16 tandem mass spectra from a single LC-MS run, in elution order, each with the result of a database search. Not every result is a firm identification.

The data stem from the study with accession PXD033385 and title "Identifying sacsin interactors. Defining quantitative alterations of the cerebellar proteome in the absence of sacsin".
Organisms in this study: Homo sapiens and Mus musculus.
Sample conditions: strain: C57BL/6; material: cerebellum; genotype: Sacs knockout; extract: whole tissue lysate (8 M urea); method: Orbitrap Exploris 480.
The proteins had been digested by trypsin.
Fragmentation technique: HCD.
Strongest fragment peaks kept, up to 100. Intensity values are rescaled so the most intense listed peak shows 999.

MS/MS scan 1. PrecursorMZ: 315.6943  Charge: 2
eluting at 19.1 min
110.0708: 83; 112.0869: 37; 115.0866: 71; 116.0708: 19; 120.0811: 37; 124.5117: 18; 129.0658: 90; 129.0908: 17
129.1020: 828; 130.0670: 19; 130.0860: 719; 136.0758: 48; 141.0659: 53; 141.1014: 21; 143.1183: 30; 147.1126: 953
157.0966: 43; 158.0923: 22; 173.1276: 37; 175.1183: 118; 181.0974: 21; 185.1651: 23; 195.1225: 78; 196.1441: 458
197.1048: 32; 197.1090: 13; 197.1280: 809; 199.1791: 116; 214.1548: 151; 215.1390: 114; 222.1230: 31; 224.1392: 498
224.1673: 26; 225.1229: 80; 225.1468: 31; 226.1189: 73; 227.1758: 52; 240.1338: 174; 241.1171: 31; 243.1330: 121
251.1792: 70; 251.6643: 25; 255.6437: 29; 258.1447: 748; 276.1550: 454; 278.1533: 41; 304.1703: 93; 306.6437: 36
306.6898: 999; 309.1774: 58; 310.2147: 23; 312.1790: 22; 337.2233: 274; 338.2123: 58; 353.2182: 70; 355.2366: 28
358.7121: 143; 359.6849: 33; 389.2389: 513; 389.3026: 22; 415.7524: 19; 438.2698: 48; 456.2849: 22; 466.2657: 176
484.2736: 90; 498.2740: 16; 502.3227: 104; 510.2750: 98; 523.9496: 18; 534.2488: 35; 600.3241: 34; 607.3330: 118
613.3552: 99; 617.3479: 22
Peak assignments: none
Call: not identified

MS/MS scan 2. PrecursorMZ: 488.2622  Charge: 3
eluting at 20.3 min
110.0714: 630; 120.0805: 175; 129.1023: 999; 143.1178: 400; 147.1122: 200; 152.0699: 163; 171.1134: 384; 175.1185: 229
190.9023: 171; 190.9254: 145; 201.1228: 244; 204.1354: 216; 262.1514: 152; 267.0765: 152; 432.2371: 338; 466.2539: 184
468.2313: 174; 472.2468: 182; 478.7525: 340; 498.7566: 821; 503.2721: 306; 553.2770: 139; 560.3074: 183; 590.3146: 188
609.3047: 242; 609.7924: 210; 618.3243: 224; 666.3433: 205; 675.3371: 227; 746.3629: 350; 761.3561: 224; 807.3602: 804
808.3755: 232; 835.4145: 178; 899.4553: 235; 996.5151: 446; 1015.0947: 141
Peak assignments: none
Call: none found

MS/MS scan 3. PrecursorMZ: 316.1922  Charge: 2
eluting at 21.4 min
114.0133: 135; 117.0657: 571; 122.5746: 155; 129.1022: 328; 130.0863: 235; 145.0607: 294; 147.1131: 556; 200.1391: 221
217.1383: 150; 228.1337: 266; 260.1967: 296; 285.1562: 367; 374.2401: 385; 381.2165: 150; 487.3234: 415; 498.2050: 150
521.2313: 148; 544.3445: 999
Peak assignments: none
Call: unidentified

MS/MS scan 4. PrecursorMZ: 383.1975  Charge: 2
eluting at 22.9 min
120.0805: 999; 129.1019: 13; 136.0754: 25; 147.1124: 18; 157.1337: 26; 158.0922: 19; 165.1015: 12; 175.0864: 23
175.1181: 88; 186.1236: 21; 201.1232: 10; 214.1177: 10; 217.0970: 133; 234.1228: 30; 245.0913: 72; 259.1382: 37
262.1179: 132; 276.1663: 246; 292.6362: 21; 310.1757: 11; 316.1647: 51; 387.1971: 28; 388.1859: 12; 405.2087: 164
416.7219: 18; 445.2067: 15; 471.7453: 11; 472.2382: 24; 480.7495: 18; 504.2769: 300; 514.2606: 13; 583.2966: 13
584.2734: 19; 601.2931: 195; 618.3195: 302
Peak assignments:
m/z 147.1124: y1 +K
m/z 504.2769: y5
m/z 618.3195: y6 +N
m/z 262.1179: b2 +FN
m/z 129.1019: y1-H2O
m/z 601.2931: y6-NH3
m/z 245.0913: b2-NH3
m/z 234.1228: a2
m/z 120.0805: immonium F
Call: FNGQATK [speculative]

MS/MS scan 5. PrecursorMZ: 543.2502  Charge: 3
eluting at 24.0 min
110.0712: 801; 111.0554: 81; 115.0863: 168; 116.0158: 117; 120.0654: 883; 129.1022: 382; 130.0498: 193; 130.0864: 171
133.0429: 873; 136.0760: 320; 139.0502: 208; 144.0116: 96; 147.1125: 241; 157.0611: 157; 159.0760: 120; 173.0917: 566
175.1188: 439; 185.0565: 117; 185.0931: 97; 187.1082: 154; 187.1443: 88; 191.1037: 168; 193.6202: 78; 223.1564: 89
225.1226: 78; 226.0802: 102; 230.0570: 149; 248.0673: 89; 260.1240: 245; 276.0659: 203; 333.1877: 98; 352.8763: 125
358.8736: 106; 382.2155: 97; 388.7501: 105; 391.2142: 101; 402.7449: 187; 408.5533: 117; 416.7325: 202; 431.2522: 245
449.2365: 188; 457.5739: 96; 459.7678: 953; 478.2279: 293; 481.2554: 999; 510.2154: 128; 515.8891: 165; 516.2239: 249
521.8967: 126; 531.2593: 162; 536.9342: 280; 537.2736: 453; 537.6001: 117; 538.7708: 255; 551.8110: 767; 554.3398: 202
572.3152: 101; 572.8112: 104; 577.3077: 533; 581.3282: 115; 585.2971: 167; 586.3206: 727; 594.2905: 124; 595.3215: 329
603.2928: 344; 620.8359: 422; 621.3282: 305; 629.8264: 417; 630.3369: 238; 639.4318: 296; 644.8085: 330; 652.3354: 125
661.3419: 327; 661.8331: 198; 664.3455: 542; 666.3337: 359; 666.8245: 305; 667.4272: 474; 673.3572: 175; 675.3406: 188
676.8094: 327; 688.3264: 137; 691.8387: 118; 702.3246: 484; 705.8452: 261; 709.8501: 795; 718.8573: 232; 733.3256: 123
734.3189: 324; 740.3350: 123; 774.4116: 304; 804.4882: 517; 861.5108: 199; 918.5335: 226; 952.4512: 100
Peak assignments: none
Call: unassigned

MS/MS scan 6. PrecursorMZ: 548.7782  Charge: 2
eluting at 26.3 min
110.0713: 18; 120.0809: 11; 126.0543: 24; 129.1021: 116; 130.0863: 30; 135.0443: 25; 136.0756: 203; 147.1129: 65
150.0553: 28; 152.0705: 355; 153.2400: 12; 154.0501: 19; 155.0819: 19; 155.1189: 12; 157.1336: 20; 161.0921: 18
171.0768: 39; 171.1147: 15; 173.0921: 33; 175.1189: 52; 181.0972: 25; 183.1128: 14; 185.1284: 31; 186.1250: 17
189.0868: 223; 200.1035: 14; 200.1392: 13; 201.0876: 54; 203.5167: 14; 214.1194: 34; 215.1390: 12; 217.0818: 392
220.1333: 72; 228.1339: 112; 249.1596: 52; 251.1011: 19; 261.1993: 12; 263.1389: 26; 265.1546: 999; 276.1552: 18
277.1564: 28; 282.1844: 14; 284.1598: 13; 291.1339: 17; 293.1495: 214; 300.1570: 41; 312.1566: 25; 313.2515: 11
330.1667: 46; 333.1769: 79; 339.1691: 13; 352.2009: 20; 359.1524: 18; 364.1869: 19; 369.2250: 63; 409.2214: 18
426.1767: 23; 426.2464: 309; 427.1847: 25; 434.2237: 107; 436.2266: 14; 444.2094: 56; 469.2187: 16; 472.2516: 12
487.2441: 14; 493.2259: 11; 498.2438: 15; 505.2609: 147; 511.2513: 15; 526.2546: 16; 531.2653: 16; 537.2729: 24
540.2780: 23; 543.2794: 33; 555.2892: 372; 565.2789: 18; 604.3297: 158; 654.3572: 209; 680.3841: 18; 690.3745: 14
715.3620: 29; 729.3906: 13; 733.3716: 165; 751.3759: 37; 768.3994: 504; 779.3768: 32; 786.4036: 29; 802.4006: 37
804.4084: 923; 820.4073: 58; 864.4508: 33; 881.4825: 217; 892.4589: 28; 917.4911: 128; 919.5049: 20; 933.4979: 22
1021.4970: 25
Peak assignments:
m/z 147.1129: y1 +K
m/z 276.1552: y2 +E
m/z 733.3716: y7
m/z 820.4073: y8 +S
m/z 933.4979: y9 +I
m/z 277.1564: b2 +YI
m/z 364.1869: b3 +S
m/z 129.1021: y1-H2O
m/z 130.0863: y1-NH3
m/z 330.1667: y3-NH3
m/z 715.3620: y7-H2O
m/z 802.4006: y8-H2O
m/z 249.1596: a2
m/z 136.0756: immonium Y
Call: YISIGSEAEK [fair]

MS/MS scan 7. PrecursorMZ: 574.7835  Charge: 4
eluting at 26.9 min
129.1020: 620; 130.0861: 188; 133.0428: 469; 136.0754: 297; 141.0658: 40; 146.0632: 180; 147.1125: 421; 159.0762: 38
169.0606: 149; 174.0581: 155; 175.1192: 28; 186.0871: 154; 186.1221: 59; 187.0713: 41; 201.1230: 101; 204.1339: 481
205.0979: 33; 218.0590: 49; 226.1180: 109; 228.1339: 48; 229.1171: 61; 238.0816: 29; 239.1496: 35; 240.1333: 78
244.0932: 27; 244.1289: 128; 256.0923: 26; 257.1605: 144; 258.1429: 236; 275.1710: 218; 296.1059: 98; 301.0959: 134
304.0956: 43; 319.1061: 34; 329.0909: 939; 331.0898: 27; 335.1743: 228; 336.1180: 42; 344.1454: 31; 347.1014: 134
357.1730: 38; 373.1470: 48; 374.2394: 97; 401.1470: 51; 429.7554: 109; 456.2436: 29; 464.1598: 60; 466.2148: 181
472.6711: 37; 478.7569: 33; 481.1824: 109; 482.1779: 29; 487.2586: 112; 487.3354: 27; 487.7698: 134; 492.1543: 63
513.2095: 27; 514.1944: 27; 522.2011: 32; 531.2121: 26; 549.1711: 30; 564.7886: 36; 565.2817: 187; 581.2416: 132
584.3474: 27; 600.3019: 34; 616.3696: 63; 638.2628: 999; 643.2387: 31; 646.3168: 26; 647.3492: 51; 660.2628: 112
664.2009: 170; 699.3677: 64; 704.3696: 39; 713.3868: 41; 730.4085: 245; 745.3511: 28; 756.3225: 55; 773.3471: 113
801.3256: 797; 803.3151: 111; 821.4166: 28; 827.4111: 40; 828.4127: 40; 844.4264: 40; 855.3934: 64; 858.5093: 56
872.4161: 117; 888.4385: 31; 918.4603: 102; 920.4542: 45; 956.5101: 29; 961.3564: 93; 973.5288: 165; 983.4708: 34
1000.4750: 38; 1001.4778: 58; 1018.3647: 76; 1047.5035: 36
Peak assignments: none
Call: no reliable match

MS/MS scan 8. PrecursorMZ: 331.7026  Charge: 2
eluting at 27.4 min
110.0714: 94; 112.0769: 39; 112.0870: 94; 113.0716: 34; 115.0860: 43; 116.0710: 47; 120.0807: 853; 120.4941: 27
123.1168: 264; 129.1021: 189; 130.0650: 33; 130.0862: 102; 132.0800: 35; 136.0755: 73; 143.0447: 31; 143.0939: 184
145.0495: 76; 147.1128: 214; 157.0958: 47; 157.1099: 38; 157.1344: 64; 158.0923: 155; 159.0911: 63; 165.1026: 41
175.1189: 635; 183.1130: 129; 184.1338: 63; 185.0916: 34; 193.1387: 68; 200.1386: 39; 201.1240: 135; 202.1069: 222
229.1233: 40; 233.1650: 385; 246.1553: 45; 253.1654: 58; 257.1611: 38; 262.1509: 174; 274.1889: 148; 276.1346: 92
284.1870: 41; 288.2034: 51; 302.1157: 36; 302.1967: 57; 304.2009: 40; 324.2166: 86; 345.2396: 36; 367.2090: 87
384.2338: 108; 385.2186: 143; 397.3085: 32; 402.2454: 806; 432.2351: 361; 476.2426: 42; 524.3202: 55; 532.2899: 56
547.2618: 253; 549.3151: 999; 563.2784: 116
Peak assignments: none
Call: no confident match

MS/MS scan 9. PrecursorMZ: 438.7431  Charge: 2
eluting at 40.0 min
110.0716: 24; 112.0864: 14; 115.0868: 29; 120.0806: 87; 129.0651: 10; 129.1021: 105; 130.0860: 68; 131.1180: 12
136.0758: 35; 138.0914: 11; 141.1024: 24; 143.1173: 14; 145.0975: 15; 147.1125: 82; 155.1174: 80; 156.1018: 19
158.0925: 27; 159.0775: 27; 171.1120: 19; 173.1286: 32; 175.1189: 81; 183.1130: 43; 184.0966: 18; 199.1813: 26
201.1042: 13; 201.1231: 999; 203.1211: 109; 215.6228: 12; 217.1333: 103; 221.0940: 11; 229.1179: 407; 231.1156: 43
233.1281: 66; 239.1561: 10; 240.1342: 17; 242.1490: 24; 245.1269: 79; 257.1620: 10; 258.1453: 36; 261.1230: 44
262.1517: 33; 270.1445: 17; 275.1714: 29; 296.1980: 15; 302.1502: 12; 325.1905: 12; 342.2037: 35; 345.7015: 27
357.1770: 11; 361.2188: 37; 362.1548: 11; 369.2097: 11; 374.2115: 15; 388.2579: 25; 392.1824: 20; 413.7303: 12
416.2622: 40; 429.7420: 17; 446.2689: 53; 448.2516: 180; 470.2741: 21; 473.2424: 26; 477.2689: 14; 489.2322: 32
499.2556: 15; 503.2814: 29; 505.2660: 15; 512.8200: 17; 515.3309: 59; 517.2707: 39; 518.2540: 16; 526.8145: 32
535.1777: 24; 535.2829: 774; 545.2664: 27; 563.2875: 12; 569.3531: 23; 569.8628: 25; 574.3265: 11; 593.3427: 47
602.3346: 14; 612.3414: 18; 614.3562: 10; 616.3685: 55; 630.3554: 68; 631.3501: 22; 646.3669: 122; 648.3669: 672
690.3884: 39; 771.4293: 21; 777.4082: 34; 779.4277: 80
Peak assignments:
m/z 175.1189: y1 +R
m/z 262.1517: y2 +S
m/z 361.2188: y3 +V
m/z 448.2516: y4 +S
m/z 535.2829: y5 +S
m/z 648.3669: y6 +L
m/z 229.1179: b2 +DL
m/z 342.2037: b3 +L
m/z 158.0925: y1-NH3
m/z 245.1269: y2-NH3
m/z 215.6228: y4-H2O^2
m/z 517.2707: y5-H2O
m/z 518.2540: y5-NH3
m/z 630.3554: y6-H2O
m/z 201.1231: a2
m/z 429.7420: precursor-H2O^2
m/z 112.0864: immonium R-NH3
Call: DLLSSVSR [good]
Elemental formula: C36H65N11O14; Monoisotopic mass: 875.4712 Da

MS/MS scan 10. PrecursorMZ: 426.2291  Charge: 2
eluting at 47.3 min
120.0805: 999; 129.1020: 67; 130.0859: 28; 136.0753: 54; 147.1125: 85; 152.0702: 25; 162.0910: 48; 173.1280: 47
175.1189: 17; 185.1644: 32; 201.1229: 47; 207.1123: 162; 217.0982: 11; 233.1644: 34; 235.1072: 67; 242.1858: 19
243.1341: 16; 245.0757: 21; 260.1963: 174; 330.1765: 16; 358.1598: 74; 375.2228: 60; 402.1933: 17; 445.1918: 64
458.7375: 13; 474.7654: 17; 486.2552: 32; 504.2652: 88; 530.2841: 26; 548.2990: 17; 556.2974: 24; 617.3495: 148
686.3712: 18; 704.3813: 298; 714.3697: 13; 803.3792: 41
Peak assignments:
m/z 147.1125: y1 +K
m/z 260.1963: y2 +L
m/z 375.2228: y3 +D
m/z 504.2652: y4 +E
m/z 617.3495: y5 +I
m/z 704.3813: y6 +S
m/z 235.1072: b2 +FS
m/z 129.1020: y1-H2O
m/z 130.0859: y1-NH3
m/z 242.1858: y2-H2O
m/z 486.2552: y4-H2O
m/z 686.3712: y6-H2O
m/z 217.0982: b2-H2O
m/z 330.1765: b3-H2O
m/z 207.1123: a2
m/z 173.1280: int. SI-CO
m/z 201.1229: int. SI
m/z 243.1341: int. IE
m/z 245.0757: int. ED
m/z 358.1598: int. IED
m/z 445.1918: int. SIED
m/z 120.0805: immonium F
Call: FSIEDLK [good]
Elemental formula: C39H62N8O13; Monoisotopic mass: 850.4436 Da

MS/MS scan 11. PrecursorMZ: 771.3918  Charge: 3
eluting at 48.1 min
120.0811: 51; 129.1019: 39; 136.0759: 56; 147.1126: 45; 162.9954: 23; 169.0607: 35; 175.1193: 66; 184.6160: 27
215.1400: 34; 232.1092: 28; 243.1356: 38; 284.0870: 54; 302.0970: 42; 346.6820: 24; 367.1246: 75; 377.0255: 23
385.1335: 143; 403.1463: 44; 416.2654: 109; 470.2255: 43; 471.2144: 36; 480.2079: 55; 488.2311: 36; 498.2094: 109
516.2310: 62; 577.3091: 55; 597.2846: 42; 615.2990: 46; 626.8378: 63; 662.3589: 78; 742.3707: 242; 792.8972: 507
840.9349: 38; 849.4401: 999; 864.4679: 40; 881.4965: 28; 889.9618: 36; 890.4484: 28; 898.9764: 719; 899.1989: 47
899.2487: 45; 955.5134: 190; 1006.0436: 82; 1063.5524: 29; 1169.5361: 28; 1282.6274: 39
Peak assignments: none
Call: not identified

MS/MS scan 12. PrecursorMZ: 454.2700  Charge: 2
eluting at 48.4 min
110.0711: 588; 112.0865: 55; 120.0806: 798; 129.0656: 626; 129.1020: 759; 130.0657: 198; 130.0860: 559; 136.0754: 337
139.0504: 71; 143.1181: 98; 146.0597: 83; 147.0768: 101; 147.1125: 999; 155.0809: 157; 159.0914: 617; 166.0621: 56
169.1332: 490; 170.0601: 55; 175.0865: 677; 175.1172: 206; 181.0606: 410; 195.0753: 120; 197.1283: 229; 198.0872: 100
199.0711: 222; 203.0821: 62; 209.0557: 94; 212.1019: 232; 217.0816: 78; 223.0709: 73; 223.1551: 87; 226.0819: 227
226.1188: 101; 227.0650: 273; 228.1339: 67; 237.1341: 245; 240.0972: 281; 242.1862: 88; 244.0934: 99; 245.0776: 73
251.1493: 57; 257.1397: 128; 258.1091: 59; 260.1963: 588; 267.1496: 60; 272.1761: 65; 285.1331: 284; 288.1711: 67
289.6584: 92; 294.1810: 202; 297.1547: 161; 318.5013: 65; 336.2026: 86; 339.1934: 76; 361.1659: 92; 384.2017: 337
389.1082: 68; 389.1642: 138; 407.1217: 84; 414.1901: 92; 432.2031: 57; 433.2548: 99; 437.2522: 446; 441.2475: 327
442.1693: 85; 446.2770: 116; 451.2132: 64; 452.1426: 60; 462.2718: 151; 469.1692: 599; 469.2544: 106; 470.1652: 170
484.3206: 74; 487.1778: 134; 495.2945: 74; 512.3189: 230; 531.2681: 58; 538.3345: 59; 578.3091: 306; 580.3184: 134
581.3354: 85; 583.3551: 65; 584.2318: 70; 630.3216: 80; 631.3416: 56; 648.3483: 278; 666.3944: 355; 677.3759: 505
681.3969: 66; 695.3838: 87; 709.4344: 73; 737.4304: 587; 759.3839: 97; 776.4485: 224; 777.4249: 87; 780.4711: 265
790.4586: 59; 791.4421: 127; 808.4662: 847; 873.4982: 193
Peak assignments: none
Call: unassigned

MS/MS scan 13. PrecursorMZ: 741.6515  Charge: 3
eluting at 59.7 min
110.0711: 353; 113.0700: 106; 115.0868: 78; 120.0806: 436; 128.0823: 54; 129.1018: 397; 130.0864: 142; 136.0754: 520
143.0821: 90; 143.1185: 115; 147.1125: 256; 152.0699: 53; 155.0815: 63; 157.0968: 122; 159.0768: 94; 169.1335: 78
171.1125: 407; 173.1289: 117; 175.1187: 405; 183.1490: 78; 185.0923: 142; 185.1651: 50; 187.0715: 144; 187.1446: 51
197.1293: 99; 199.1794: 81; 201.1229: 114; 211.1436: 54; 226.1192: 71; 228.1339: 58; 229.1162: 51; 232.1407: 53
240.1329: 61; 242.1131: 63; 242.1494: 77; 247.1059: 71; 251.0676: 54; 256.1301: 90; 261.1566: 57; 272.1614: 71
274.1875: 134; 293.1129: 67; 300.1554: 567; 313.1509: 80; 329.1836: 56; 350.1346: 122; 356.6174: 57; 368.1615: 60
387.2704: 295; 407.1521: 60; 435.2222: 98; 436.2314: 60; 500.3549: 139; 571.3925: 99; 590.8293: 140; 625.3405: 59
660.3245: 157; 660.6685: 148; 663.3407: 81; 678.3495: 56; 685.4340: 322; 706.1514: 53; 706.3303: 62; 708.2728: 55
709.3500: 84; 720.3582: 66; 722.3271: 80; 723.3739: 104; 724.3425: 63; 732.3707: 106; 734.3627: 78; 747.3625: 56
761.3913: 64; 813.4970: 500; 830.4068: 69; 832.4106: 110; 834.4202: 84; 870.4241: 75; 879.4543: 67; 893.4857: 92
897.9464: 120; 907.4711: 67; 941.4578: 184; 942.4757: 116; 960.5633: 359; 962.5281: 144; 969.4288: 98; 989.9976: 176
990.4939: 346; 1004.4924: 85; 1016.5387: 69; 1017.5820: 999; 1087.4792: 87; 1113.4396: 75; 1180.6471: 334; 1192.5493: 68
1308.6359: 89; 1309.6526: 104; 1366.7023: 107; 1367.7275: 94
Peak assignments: none
Call: unknown
A peptide near this m/z would explain some peaks: LGEYGFQNAILVR, 2+, precursor 740.40. Ions: b2 171.1125, y1 175.1187, y2 274.1875, b3 300.1554, y3 387.2704, y4 500.3549, y5 571.3925, y6 685.4340, y7 813.4970, y8 960.5633, y9 1017.5820, y10 1180.6471, y12 1366.7023

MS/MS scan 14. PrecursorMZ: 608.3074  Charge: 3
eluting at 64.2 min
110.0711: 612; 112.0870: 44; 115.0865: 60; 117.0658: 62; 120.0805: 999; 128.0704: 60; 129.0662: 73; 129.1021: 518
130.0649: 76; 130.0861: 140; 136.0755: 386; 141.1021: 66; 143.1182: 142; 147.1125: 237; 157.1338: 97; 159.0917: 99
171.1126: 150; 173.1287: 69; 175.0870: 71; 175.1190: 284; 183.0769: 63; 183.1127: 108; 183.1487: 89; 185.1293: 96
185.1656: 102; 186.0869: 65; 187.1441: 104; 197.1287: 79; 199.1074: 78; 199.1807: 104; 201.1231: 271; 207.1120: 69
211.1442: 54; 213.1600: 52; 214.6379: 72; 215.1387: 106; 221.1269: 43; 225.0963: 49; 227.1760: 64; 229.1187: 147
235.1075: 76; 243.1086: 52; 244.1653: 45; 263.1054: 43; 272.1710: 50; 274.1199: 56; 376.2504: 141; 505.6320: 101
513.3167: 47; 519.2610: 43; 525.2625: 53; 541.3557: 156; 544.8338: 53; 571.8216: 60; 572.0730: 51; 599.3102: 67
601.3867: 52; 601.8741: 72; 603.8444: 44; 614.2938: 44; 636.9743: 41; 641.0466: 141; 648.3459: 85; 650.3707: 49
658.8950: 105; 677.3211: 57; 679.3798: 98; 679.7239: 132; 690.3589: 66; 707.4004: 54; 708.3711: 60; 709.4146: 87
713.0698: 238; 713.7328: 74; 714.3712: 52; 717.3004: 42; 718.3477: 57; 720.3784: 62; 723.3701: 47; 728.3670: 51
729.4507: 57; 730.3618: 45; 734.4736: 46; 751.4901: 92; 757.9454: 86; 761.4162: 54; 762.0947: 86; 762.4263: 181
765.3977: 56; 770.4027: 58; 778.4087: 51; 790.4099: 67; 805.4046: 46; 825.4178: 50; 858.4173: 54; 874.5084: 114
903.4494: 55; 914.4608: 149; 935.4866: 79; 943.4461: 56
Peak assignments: none
Call: no peptide assigned

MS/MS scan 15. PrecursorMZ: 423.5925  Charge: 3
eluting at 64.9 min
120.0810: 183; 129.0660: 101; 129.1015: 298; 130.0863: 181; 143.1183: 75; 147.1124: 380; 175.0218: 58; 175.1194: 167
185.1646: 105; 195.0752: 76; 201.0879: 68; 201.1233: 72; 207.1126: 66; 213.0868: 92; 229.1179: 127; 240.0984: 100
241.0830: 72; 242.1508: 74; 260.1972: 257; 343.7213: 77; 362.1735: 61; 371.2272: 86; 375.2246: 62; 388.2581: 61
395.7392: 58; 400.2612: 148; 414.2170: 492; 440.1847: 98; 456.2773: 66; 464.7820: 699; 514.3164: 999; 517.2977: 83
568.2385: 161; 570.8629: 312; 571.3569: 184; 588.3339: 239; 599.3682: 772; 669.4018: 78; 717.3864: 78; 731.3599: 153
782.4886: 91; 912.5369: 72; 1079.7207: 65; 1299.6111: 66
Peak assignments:
m/z 175.1194: y1 +R
m/z 343.7213: y5^2
m/z 400.2612: y6^2 +L
m/z 464.7820: y7^2 +E
m/z 514.3164: y8^2 +V
m/z 570.8629: y9^2 +L
m/z 599.3682: y10^2 +G
m/z 129.0660: b2 +AG
m/z 242.1508: b3 +L
m/z 669.4018: y5-NH3
m/z 782.4886: y6-NH3
m/z 201.1233: int. VE-CO
m/z 229.1179: int. VE
Call: AGLVELLLRER [firm]
Elemental formula: C56H101N17O16; Monoisotopic mass: 1267.7612 Da

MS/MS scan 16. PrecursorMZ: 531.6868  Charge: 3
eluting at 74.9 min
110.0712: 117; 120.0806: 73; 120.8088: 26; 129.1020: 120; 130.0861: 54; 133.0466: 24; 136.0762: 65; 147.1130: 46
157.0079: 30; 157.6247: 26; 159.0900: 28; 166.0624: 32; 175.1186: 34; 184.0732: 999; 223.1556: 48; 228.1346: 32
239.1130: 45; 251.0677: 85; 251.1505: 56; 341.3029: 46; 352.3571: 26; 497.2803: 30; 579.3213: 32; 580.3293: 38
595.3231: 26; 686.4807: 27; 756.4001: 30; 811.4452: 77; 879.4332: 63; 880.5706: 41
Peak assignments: none
Call: unassigned